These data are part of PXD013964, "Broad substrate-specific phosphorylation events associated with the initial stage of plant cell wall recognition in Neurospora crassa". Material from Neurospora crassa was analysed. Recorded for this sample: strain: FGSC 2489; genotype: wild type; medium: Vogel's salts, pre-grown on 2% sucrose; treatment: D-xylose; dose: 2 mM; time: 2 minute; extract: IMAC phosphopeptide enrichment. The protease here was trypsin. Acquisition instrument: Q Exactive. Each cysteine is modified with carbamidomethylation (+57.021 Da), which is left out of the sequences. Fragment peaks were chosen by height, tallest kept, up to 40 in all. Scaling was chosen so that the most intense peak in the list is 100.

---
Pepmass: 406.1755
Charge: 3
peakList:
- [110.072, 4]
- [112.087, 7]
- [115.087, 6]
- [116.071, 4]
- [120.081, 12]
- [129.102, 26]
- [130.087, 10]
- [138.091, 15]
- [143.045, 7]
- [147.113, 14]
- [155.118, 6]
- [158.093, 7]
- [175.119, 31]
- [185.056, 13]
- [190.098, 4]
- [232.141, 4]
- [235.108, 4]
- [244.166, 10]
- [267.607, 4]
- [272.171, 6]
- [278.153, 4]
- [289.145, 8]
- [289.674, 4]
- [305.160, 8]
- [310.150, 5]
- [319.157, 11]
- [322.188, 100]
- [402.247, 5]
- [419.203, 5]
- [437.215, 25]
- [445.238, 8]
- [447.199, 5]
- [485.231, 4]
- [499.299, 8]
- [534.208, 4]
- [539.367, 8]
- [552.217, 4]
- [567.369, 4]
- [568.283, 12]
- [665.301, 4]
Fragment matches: y1+ at 175.119, y2+ at 322.188, y3+ at 437.215, y1-NH3+ at 158.093, y2-NH3+ at 305.160, y3-H2O+ at 419.203, y8-H3PO4++ at 445.238, immonium R-NH3 at 112.087, immonium F at 120.081
Candidate: DNGRGS(+79.97)IDFR
Certainty: 0.90
Chemical formula: C46H74N17O20P
Calculated monoisotopic mass: 1215.5034 Da
Precursor mass error: +1.1 ppm
Backbone bonds with an ion: 3 of 9
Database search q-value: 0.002
Protein match: Protein SDS23 (NCU02358, Q7S4W8)
Protein positions: 532-541
Protein's organism: Neurospora crassa
Neutral mass: 1215.505 Da
Order taken from the database: D1-I7